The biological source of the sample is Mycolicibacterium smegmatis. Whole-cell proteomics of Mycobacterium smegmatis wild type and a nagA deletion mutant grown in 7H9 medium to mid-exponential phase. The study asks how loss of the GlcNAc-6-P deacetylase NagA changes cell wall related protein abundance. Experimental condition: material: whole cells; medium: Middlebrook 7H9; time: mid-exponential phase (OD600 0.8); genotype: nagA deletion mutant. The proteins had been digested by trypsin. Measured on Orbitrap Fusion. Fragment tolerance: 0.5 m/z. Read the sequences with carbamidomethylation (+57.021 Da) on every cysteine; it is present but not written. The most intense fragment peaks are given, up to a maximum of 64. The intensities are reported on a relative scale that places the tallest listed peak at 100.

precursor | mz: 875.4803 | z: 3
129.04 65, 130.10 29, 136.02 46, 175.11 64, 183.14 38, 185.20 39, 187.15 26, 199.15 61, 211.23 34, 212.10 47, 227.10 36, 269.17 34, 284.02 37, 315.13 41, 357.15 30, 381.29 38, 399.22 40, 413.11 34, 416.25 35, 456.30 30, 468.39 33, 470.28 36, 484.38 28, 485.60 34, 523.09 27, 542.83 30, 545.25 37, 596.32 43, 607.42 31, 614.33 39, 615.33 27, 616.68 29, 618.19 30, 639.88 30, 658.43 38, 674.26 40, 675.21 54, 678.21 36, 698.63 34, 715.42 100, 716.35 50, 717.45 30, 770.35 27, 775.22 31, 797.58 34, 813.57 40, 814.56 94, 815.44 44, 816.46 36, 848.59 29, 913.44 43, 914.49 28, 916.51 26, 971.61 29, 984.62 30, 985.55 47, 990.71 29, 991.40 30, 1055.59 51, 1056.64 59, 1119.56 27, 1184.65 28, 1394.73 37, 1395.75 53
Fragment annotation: 175.11 y1 | 416.25 y4 | 545.25 y5 | 658.43 y6 | 715.42 y7 | 814.56 y8 | 913.44 y9 | 984.62 y10 | 1055.59 y11 | 1394.73 y15 | 315.13 b3 | 596.32 b6 | 716.35 y7 13C | 815.44 y8 13C | 914.49 y9 13C
ID: KVSPLAVQM[+15.9949]IM[+15.9949]PNGAAAVVGLELGAR
Confidence: near certain
Runners-up: none
Formula: C114H198N32O34S2; Calculated monoisotopic mass: 2623.4190 Da; Backbone bonds with an ion: 12 of 25; Precursor neutral mass: 2623.419 Da; Order not fixed by the main ion series: K1-S3, P4-A6, V7-M11, P12-A15, L23-A25